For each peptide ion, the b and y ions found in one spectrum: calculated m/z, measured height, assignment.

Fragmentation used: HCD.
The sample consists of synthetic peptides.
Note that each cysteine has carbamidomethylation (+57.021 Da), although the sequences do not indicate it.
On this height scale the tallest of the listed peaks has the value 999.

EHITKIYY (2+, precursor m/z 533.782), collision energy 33
182.0812	438	y1
267.1088	999	b2
345.1445	517	y2
361.7134	11	b6²⁺
380.1928	438	b3
443.2451	90	b7²⁺
458.2286	22	y3
469.2607	303	y7²⁺
481.2405	112	b4
586.3235	90	y4
609.3355	146	b5
687.3712	236	y5
722.4196	180	b6
800.4553	157	y6
885.4828	56	b7

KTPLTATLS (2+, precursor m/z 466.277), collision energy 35
106.0499	999	y1
219.1339	872	y2
230.1499	301	b2
271.1708	63	b5²⁺
306.6894	32	b6²⁺
320.1816	63	y3
357.2133	127	b7²⁺
440.2867	159	b4
492.2664	16	y5
541.3344	174	b5
612.3715	381	b6
702.4033	32	y7
713.4192	587	b7
826.5033	95	b8

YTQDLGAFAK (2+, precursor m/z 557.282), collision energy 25
147.1128	70	y1
218.1499	90	y2
265.1183	559	b2
303.6841	10	y6²⁺
365.2183	110	y3
393.1768	30	b3
425.2269	250	y8²⁺
436.2554	50	y4
475.7507	290	y9²⁺
493.2769	410	y5
508.2038	100	b4
606.3610	260	y6
621.2878	30	b5
721.3879	589	y7
749.3464	20	b7
849.4465	999	y8
896.4149	10	b8
950.4942	350	y9